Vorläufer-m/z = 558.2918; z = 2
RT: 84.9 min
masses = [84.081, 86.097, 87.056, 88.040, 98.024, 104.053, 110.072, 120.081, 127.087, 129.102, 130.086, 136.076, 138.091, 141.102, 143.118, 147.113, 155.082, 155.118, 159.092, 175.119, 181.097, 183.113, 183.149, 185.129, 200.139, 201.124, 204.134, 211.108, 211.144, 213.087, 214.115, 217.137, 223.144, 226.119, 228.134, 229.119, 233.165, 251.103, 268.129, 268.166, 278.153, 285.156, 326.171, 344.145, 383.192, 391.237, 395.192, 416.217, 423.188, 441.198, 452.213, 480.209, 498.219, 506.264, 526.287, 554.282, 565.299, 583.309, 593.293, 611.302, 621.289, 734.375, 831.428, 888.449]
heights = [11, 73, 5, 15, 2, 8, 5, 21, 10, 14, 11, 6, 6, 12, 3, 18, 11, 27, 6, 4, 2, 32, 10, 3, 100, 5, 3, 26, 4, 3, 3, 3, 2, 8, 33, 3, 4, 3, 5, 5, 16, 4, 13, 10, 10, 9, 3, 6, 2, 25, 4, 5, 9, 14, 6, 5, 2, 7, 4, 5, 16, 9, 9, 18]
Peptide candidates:
* NLGPLDDIMK | very strong
Modifications: none
Elemental formula: C48H82N12O16S
Calculated monoisotopic mass: 1114.5692 Da
Precursor error: -0.2 ppm
Intensity explained: 72%
Cleavages seen: 8 of 9
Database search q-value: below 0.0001
Ion assignments: immonium K-NH3 84.081; immonium L/I 86.097; a1 87.056; immonium D 88.040; immonium M 104.053; internal-GP-CO 127.087; y1-H2O 129.102; y1-NH3 130.086; y1 147.113; internal-GP 155.082; internal-PL-CO 183.149; a2 200.139; internal-LD-CO 201.124; b2-NH3 211.108; internal-PL 211.144; b2 228.134; internal-LD 229.119; b3-NH3 268.129; internal-LGP 268.166; y2 278.153; b3 285.156; internal-PLD 326.171; internal-LDD 344.145; internal-GPLD 383.192; y3 391.237; y7²⁺ 416.217; internal-PLDD 441.198; y4 506.264; internal-PLDDI 554.282; b6-NH3 593.293; y5 621.289; y6 734.375; y7 831.428; y8 888.449

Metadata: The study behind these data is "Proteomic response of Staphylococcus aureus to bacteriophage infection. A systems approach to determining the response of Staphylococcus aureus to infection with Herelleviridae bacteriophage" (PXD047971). The sample under study is from Staphylococcus aureus. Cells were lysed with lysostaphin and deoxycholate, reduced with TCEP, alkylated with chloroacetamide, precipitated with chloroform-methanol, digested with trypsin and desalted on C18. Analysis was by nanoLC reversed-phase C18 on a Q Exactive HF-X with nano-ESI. Sample conditions: strain: SA191REV (sequence type 239); material: cells; medium: LB. Protease: trypsin.